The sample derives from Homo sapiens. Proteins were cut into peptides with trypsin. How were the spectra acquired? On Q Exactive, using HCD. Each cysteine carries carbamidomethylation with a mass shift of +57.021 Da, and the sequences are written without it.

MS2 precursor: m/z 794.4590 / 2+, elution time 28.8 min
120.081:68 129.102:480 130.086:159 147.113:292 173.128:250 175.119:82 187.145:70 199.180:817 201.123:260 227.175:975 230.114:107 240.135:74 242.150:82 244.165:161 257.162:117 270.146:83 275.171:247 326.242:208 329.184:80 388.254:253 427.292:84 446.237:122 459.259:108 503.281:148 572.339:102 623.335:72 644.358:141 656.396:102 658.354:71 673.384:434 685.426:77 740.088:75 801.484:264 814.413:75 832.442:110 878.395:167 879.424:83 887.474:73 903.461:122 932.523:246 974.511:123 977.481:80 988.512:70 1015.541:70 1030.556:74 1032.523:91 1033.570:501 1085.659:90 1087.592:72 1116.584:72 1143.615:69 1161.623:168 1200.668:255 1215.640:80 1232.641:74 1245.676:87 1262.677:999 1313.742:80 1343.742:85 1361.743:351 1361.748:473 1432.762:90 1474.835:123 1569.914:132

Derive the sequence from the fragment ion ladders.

Neutral mass 1586.903 Da (precursor m/z 794.4590, 2+).

y ladder, starting at 19.018 for water plus a proton, read from the C-terminus:
y1 147.113: +128.095 = K
y2 275.171: +128.058 = Q
y3 388.254: +113.083 = L/I
y4 503.281: +115.027 = D
y6 673.384: +170.103 = a gap that could be A + V, or G + L/I
y7 801.484: +128.100 = K
y8 932.523: +131.039 = M
y9 1033.570: +101.047 = T
y10 1161.623: +128.053 = Q
y11 1262.677: +101.054 = T
y12 1361.748: +99.071 = V
y13 1474.835: +113.087 = L/I
Taking the last y ion from MH+ leaves 113.08 = L/I

Take a proton (1.007) as the start and read the b series from the N-terminus:
b2 227.175: +226.168 = a mass that would fit L/I + L/I
b3 326.242: +99.067 = V
b4 427.292: +101.050 = T
b6 656.396: +229.104 = a gap that could be Q + T
b? 1200.668: +544.272 = an open gap
b? 1313.742: +113.074 = L/I
Last b -> MH+ - H2O (whole peptide): 256.16 = a gap that could be K + Q

Combined: LLVTQTMK<gap 170.103>DLQK. These steps give only the mass of each gap. I and L are not distinguished.

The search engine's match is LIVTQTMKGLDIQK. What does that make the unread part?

Gap 170.103 -> GL (170.106)
The peptide's calculated mass is 1586.907 Da.

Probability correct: 99%
Interpreted peaks:
ion	m/z
y(11)	1262.677
b(2)	227.175
a(2)	199.180
y(9)	1033.570
y(1)-18	129.102
y(12)	1361.748
y(6)	673.384
y(1)	147.113
y(7)	801.484
internal VT	201.123
b(11)	1200.668
y(3)	388.254
internal VT-28	173.128
y(2)	275.171
y(8)	932.523
b(3)	326.242
y(10)	1161.623
y(1)-17	130.086
y(4)	503.281
y(13)	1474.835
y(2)-18	257.162
internal TQ	230.114
b(6)	656.396
y(12)-18	1343.742
b(4)	427.292
internal IQ	242.150
internal VTQ	329.184
b(12)	1313.742
y(11)-17^2	623.335
y(10)-18	1143.615